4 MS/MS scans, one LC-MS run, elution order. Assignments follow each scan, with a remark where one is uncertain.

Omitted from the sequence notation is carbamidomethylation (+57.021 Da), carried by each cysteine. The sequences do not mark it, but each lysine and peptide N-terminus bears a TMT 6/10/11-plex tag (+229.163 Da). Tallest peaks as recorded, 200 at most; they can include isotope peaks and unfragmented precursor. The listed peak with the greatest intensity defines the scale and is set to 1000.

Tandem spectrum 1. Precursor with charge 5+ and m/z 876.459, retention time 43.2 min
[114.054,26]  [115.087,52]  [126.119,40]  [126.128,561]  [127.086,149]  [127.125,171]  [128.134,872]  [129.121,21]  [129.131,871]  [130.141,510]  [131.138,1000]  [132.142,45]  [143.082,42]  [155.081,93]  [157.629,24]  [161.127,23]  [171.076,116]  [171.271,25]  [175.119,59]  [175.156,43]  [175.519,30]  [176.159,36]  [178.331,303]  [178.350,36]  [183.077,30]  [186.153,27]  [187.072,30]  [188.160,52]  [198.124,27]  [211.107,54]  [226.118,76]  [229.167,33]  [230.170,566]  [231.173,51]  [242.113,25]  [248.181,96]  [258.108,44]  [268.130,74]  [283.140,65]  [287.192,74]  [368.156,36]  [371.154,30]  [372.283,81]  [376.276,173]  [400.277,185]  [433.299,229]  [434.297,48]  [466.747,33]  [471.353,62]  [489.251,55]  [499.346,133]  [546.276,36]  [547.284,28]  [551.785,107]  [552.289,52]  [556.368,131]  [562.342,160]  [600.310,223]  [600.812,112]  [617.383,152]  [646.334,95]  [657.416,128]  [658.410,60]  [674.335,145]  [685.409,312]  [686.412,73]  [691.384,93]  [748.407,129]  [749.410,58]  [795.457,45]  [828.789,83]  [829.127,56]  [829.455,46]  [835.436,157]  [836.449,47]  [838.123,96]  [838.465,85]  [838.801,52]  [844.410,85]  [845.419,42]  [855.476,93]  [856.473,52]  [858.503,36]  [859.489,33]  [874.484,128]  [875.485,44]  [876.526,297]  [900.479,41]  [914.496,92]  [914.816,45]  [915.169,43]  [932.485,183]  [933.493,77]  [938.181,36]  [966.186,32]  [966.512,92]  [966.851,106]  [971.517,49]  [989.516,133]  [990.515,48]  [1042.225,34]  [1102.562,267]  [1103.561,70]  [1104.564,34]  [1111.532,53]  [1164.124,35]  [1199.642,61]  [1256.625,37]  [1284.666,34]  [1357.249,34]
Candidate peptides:
- GLVGEP(+15.99)GPAGSKGESGNKGEP(+15.99)GSAGPQGPP(+15.99)GPSGEEGK (speculative)
Fragment ions: 126.12 is reporter ion | 126.13 is reporter ion | 127.09 is int(GP-CO) | 127.13 is reporter ion | 128.13 is reporter ion | 129.13 is reporter ion | 130.14 is reporter ion | 131.14 is reporter ion | 132.14 is reporter ion 13C | 143.08 is int(P(+15.99)G-CO) | 155.08 is int(GP) | 171.08 is int(P(+15.99)G) | 187.07 is int(GE) | 198.12 is int(PQ-CO) | 211.11 is int(PP(+15.99)) | 226.12 is int(PQ) | 230.17 is tag ion | 231.17 is tag ion 13C | 242.11 is int(GPS) | 258.11 is int(P(+15.99)GS) | 268.13 is int(P(+15.99)GP) | 283.14 is int(GPQ) | 287.19 is b1 | 371.15 is int(PSGE) | 372.28 is a2 | 376.28 is y1 | 400.28 is b2 | 433.30 is y2 | 466.75 is y7²⁺ | 471.35 is a3 | 499.35 is b3 | 551.79 is y9²⁺ | 552.29 is y9²⁺ 13C | 556.37 is b4 | 562.34 is y3 | 600.31 is y10²⁺ | 600.81 is y10²⁺ 13C | 657.42 is a5 | 685.41 is b5 | 686.41 is b5 13C | 691.38 is y4 | 748.41 is y5 | 749.41 is y5 13C | 835.44 is y6 | 838.12 is b20³⁺ | 838.47 is b20³⁺ 13C | 838.80 is b20³⁺ 13C2 | 855.48 is b7 | 856.47 is b7 13C | 932.49 is y7 | 933.49 is y7 13C | 966.51 is b25³⁺ | 966.85 is b25³⁺ 13C | 989.52 is y8 | 990.52 is y8 13C | 1102.56 is y9 | 1103.56 is y9 13C | 1104.56 is y9 13C2 | 1256.63 is y11

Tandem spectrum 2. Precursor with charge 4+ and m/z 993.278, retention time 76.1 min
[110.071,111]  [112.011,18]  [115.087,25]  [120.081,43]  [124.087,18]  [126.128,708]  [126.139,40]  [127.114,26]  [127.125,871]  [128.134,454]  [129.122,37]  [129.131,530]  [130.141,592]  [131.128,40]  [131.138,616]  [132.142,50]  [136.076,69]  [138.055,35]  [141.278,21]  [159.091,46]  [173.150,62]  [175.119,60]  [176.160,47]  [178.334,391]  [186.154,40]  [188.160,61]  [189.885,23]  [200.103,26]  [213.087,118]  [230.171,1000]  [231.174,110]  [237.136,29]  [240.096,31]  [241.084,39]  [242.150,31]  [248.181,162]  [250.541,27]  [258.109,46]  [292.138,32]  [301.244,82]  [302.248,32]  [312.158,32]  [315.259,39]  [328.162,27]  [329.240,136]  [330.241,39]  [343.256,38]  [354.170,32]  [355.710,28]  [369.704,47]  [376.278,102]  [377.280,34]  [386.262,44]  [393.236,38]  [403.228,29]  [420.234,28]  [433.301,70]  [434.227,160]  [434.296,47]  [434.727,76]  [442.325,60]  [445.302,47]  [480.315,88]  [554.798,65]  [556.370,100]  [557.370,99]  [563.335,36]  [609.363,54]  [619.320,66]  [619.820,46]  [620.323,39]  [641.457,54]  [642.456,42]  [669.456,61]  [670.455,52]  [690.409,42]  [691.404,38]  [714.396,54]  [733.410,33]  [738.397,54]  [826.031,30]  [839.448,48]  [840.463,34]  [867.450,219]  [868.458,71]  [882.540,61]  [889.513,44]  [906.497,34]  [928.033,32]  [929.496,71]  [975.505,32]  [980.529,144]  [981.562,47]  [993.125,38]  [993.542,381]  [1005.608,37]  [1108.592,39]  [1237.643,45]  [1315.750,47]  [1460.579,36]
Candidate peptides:
- LHEEEIQELQAQIQEQHVQIDVDVSKPDLT (good)
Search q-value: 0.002
Fragment ions: 110.07 is imm. H | 126.13 is reporter ion | 127.13 is reporter ion | 128.13 is reporter ion | 129.13 is reporter ion | 130.14 is reporter ion | 131.14 is reporter ion | 132.14 is reporter ion 13C | 230.17 is tag ion | 231.17 is tag ion 13C | 315.26 is a1 | 328.16 is int(QAQ) | 343.26 is b1 | 369.70 is b4²⁺ | 393.24 is y5-NH3²⁺ | 434.23 is b5²⁺ | 434.73 is b5²⁺ 13C | 480.32 is b2 | 554.80 is b7²⁺ | 609.36 is b3 | 619.32 is b8²⁺ | 619.82 is b8²⁺ 13C | 620.32 is b8²⁺ 13C2 | 738.40 is b4 | 839.45 is b12²⁺ | 867.45 is b5 | 868.46 is b5 13C | 889.51 is y6 | 980.53 is b6 | 1108.59 is b7 | 1237.64 is b8

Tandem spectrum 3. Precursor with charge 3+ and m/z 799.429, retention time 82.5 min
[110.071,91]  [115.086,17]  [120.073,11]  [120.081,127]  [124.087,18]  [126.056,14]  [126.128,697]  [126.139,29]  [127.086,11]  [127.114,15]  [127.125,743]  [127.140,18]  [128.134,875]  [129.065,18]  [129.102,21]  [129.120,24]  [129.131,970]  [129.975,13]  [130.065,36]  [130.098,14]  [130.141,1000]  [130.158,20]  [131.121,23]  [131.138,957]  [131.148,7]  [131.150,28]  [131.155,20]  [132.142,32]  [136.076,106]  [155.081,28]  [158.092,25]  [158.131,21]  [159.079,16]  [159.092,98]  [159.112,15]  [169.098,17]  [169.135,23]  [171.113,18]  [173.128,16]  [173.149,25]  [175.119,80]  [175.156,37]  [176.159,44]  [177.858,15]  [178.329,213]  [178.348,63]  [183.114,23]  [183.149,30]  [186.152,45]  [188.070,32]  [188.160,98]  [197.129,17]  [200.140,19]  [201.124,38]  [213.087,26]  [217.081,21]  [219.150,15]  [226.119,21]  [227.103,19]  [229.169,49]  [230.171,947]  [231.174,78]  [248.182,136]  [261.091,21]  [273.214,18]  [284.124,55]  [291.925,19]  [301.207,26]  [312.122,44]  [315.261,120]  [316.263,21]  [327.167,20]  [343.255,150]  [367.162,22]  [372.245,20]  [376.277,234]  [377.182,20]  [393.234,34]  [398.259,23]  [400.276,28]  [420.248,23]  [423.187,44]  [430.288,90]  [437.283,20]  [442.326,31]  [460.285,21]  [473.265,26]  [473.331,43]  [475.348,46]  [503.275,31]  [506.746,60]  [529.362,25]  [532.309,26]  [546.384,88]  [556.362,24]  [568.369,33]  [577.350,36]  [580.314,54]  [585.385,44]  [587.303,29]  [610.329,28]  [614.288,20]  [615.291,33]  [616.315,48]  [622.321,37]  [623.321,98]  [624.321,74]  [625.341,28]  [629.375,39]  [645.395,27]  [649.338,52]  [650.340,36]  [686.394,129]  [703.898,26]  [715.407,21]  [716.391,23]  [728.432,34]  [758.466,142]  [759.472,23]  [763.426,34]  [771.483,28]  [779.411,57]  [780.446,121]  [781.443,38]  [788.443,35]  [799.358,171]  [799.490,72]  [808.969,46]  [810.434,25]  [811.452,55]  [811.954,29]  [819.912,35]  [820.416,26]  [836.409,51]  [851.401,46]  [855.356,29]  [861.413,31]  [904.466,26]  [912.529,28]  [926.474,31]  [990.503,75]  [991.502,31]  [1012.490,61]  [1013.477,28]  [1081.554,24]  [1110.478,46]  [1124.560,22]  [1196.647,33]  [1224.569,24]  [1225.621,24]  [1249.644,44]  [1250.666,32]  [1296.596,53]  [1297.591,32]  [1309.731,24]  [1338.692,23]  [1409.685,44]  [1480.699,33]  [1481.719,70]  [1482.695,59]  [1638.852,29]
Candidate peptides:
- ISVGSDSDLVIWDPDAVK plus a sodium ion in place of a proton (+21.982 Da), site not determined (good)
Fragment ions: 126.13 is reporter ion | 127.13 is reporter ion | 128.13 is reporter ion | 129.13 is reporter ion | 130.14 is reporter ion | 131.14 is reporter ion | 131.15 is reporter ion | 131.15 is reporter ion | 159.09 is imm. W | 230.17 is tag ion | 231.17 is tag ion 13C | 284.12 is int(PDA) | 315.26 is a1 | 316.26 is a1 13C | 343.26 is b1 | 376.28 is y1 | 430.29 is b2 | 475.35 is y2 | 529.36 is b3 | 546.38 is y3 | 568.37 is b4-H2O | 623.32 is y15³⁺ | 703.90 is y10²⁺ | 758.47 is y5 | 759.47 is y5 13C | 788.44 is b6 | 990.50 is b8 | 991.50 is b8 13C | 1081.55 is y7 | 1638.85 is b13

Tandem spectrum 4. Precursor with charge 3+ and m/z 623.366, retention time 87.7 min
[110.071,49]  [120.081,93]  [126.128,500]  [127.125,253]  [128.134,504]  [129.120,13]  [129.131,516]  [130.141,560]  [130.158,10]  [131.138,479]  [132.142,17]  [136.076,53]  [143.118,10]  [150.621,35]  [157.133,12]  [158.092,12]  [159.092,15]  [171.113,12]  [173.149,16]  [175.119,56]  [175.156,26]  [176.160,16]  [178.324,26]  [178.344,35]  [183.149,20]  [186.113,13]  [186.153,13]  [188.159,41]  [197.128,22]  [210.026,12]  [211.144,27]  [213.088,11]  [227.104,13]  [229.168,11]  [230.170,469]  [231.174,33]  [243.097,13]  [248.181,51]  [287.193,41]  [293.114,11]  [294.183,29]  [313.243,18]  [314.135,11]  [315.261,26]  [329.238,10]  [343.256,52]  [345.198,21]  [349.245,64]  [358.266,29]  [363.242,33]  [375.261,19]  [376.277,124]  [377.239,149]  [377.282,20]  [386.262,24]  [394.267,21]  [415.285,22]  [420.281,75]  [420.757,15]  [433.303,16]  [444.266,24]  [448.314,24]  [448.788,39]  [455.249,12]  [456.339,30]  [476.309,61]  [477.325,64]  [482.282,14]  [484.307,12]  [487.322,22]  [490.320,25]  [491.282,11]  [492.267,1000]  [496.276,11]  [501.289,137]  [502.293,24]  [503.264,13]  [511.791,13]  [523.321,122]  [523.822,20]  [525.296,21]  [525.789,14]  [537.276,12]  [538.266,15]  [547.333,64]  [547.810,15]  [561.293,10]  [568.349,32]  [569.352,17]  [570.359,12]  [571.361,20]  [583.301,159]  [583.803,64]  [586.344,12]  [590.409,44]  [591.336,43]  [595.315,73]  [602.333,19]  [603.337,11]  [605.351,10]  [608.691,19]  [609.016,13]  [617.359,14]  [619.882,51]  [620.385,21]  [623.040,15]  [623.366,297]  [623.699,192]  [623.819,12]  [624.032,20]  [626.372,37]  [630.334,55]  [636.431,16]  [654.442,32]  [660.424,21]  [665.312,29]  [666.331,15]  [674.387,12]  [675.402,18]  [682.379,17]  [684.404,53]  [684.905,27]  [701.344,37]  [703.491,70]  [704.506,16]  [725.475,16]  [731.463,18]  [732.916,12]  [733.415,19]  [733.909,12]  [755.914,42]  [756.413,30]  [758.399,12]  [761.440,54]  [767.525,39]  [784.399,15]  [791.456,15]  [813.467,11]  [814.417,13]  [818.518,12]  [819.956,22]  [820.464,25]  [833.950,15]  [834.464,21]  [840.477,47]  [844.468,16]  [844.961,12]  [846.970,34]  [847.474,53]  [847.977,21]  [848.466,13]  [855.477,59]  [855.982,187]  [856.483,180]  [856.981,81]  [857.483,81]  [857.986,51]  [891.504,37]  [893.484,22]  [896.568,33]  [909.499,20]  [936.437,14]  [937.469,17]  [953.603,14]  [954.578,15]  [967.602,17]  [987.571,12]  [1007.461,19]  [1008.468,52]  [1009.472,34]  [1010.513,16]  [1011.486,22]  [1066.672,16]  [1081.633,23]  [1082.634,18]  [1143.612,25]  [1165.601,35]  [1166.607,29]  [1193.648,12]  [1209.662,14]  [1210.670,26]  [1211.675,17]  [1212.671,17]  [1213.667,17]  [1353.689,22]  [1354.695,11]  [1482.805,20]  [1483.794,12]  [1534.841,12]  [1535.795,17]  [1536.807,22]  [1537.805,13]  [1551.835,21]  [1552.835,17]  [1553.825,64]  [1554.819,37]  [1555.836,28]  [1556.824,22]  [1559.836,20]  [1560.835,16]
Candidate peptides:
- GVDEATIIDILTK, carrying a sodium ion in place of a proton (+21.982 Da) at an undetermined site (tentative)
Fragment ions: 126.13 is reporter ion | 127.13 is reporter ion | 128.13 is reporter ion | 129.13 is reporter ion | 130.14 is reporter ion | 131.14 is reporter ion | 132.14 is reporter ion 13C | 230.17 is tag ion | 231.17 is tag ion 13C | 287.19 is b1 | 358.27 is a2 | 376.28 is y1 | 377.28 is y1 13C | 386.26 is b2 | 420.76 is y5²⁺ | 477.33 is y2 | 501.29 is b3 | 502.29 is b3 13C | 590.41 is y3 | 602.33 is a4 | 603.34 is a4 13C | 617.36 is prec-H2O³⁺ | 619.88 is y9²⁺ | 620.39 is y9²⁺ 13C | 623.37 is prec³⁺ | 623.70 is prec³⁺ 13C | 624.03 is prec³⁺ 13C2 | 630.33 is b4 | 675.40 is y10-H2O²⁺ | 684.40 is y10²⁺ | 684.91 is y10²⁺ 13C | 703.49 is y4 | 732.92 is y11-H2O²⁺ | 733.42 is y11-H2O²⁺ 13C | 784.40 is b6-H2O | 791.46 is y12²⁺ | 1066.67 is y7 | 1165.60 is b9 | 1166.61 is b9 13C

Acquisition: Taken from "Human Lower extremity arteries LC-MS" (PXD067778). Material from Homo sapiens was analysed. Experimental condition: material: lower extremity artery. The proteins had been digested by trypsin. Precursors were fragmented using HCD; instrument: TripleTOF 5600.